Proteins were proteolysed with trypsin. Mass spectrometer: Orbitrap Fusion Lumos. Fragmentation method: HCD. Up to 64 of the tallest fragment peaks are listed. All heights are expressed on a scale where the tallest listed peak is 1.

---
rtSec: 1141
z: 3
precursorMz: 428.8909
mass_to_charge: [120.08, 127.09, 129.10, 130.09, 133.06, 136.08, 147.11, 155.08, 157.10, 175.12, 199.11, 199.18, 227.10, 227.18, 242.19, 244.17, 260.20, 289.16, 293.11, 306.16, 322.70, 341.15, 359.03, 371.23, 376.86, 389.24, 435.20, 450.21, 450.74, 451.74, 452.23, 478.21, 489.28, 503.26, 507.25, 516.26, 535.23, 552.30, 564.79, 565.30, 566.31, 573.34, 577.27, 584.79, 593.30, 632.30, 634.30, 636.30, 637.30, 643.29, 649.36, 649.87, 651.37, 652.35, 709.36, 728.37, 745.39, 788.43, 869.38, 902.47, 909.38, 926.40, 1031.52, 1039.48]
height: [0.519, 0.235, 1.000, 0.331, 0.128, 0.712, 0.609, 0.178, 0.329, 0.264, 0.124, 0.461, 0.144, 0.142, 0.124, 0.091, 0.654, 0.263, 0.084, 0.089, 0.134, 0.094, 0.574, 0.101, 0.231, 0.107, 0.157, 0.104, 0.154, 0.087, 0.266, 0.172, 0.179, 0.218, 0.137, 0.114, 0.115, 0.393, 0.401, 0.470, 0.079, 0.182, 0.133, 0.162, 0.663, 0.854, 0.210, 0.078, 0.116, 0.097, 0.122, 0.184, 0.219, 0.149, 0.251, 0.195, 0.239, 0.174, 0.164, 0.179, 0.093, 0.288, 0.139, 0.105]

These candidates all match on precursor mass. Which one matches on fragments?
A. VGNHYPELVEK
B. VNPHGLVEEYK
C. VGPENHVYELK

C, which is VGPENHVYELK. The b and y ion matches total 4 for A, 2 for B and 14 for C.

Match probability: 0.99
Fragment matches: 127.09: int. GP-CO, 129.10: a2, 130.09: y1-NH3, 136.08: Imm-Y, 147.11: y1, 155.08: int. GP, 157.10: b2, 199.11: int. PE-CO, 227.10: int. PE, 242.19: y2-H2O, 260.20: y2, 293.11: int. YE, 341.15: int. PEN, 371.23: y3-H2O, 376.86: y9+++, 389.24: y3, 451.74: y7++, 478.21: int. PENH, 507.25: y8-H2O++, 516.26: y8++, 552.30: y4, 564.79: y9++, 577.27: int. PENHV, 584.79: y10-NH3++, 593.30: y10++, 634.30: b6, 651.37: y5, 788.43: y6, 902.47: y7, 1031.52: y8